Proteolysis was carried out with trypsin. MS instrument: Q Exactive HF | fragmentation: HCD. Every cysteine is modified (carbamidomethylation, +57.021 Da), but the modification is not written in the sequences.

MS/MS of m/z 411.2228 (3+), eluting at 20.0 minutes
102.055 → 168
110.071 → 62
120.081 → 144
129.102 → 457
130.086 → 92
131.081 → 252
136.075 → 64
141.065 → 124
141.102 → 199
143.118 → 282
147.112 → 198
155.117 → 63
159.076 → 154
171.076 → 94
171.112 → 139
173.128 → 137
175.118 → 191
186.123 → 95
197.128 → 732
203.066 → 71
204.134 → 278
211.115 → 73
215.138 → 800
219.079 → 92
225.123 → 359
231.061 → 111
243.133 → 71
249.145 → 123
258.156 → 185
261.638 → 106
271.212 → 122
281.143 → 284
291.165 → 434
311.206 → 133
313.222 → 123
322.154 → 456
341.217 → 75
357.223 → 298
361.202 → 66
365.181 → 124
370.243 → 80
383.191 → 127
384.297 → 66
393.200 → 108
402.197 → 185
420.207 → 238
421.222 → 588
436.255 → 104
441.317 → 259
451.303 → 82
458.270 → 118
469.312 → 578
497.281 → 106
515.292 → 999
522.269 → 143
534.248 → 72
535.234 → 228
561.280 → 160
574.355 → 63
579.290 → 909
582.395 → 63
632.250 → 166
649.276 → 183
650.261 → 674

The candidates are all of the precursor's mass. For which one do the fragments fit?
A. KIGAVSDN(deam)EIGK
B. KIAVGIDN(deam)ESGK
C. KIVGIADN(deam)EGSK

Option B, KIAVGIDN(deam)ESGK.

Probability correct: 0.98
Explained peaks: 102.055 -> imm(E), 129.102 -> y1-H2O, 130.086 -> y1-NH3, 147.112 -> y1, 186.123 -> y2-H2O, 204.134 -> y2, 291.165 -> y3, 313.222 -> b3, 341.217 -> internal-IAVG, 402.197 -> y4-H2O, 420.207 -> y4, 441.317 -> a5, 451.303 -> b5-H2O, 469.312 -> b5, 535.234 -> y5, 582.395 -> b6, 632.250 -> y6-H2O, 650.261 -> y6